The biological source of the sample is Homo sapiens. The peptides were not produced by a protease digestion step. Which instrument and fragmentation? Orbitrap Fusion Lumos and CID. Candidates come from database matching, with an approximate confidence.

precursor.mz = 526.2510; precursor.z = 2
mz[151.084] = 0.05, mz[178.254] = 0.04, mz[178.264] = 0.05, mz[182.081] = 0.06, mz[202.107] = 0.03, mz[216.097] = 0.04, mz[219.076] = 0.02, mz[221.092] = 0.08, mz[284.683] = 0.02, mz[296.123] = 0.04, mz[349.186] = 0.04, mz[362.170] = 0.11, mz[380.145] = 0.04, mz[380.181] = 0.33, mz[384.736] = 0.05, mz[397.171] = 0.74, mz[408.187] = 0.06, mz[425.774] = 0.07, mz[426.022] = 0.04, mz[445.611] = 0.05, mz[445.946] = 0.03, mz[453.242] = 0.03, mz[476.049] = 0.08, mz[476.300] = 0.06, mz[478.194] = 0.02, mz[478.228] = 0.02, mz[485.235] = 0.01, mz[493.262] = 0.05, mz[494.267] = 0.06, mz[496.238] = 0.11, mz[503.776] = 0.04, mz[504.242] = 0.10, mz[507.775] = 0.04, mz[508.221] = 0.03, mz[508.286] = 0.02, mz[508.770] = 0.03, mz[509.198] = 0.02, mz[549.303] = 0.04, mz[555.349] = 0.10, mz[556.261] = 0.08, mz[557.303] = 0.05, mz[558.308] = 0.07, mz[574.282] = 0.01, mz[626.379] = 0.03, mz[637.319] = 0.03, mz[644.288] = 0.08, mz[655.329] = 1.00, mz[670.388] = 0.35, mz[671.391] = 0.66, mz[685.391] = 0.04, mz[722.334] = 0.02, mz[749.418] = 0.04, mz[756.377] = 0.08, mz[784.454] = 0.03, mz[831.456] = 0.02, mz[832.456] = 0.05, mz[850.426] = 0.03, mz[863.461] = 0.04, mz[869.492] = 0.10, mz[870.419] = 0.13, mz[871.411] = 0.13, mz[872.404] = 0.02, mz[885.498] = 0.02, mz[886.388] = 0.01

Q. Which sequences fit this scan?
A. LTDPEVTNY (confidence 0.99)

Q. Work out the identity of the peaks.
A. y1 at 182.081; y2 at 296.123; y3 at 397.171; y4 at 496.238; y6 at 722.334; b5 at 556.261; b6 at 655.329; b7 at 756.377; b8 at 870.419; y3-NH3 at 380.145; y4-H2O at 478.228; b6-H2O at 637.319
Likely interfering peptide: RTLGEIPTY, charge 2, m/z 525.29; its peaks: y3 at 380.181; y4 at 493.262; b5 at 557.303; b6 at 670.388